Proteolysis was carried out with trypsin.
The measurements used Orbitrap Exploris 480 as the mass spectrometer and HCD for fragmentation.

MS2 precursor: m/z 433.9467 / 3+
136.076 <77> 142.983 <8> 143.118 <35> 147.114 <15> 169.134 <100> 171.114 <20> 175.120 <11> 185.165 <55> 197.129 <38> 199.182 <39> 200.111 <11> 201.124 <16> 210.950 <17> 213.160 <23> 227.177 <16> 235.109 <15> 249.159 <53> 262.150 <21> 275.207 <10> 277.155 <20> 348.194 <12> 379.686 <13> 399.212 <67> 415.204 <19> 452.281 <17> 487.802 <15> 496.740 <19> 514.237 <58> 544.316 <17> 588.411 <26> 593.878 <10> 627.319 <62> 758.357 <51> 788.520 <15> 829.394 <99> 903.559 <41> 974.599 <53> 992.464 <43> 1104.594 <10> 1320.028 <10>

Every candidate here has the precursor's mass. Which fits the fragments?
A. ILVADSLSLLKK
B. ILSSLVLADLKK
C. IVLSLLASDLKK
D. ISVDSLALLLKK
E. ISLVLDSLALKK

ILVADSLSLLKK, listed as A.

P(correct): 0.99
Explained peaks: y(9) = 974.599, y(8) = 903.559, a(2) = 199.182, y(5) = 588.411, y(8)++ = 452.281, b(2) = 227.177, y(9)++ = 487.802, y(1) = 147.114, y(7) = 788.520, y(11)++ = 593.878, y(2) = 275.207